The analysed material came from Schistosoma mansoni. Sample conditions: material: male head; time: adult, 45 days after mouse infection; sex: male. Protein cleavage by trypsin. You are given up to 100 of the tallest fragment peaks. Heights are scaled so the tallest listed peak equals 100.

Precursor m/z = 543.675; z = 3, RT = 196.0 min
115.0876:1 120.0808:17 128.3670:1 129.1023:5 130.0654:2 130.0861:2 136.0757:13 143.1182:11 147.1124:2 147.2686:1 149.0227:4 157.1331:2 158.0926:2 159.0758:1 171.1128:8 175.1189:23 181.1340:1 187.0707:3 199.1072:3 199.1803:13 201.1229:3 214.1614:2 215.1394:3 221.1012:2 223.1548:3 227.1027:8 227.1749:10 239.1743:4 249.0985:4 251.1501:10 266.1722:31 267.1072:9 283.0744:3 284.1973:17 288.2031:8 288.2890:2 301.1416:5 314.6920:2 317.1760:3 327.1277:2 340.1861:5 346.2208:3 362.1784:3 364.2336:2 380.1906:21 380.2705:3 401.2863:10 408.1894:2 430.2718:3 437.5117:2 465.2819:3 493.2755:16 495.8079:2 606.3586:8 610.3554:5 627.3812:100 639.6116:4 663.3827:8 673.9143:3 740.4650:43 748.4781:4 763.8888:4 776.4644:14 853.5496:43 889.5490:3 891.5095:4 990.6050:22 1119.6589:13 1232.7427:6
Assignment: LGILLEHLIPELLR (almost certain, 99%)
PTMs: none
Molecular formula: C77H133N19O19
Calculated mass: 1628.0025 Da
Matched intensity: 72%
Stretches of unproven order: L1-G2, P10-E11
Fragment assignments:
* 627.3812 = y5
* 740.4650 = y6
* 853.5496 = y7
* 175.1189 = y1
* 990.6050 = y8
* 380.1906 = int LEH
* 284.1973 = b3
* 493.2755 = int LLEH
* 776.4644 = b7
* 199.1803 = int IL-CO
* 1119.6589 = y9
* 143.1182 = a2
* 251.1501 = int HL
* 227.1749 = int IL
* 401.2863 = y3
* 267.1072 = int EH
* 227.1027 = int PE
* 171.1128 = b2
* 288.2031 = y2
* 1232.7427 = y10
* 340.1861 = int IPE
* 610.3554 = y5-NH3
* 249.0985 = int EH-H2O
* 889.5490 = b8
* 223.1548 = int HL-CO
* 199.1072 = int PE-CO
* 495.8079 = y8 2+
* 364.2336 = int HLI
* 158.0926 = y1-NH3